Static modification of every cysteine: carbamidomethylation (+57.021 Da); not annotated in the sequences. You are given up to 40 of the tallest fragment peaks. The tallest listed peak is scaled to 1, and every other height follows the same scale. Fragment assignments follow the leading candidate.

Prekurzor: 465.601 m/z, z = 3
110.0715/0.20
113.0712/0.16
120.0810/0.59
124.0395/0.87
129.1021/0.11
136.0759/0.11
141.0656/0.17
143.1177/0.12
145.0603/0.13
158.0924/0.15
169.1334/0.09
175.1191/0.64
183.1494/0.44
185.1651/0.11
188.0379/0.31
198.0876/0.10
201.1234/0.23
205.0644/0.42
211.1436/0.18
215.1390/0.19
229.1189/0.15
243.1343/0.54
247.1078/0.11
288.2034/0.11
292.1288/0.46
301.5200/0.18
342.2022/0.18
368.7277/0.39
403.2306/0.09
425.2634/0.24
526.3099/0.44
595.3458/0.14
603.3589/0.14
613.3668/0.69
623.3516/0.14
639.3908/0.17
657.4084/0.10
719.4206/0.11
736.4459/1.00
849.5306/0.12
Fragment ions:
110.0715 imm(H)
141.0656 b_2-64
158.0924 y_1-17
175.1191 y_1
205.0644 b_2
288.2034 y_2
342.2022 int LEV
368.7277 y_6^2
425.2634 y_3
526.3099 y_4
595.3458 b_6-64
639.3908 y_5
719.4206 y_6-17
736.4459 y_6
849.5306 y_7
Likeliest peptide: GM(ox)LEVLPLTHIR
P(correct): 0.99
Mods: oxidation on M2 | Molecular formula: C62H107N17O17S | Monoisotopic mass: 1393.7752 Da | Share of listed intensity explained: 41% | Backbone bonds with an ion: 8 of 11 | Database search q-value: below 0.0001 | Precursor neutral mass: 1393.781 Da | Residues whose order the peaks leave open: G1-M2, L3-V5

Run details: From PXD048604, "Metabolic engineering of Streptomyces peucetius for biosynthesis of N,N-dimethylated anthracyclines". The origin of the sample is Streptomyces peucetius subsp. caesius. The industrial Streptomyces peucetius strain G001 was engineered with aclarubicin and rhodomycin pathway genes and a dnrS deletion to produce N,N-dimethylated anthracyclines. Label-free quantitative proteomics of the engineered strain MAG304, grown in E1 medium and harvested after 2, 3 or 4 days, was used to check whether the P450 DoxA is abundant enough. The digesting enzyme was trypsin. The peptide ions were fragmented by HCD; the mass spectrometer was Q Exactive HF.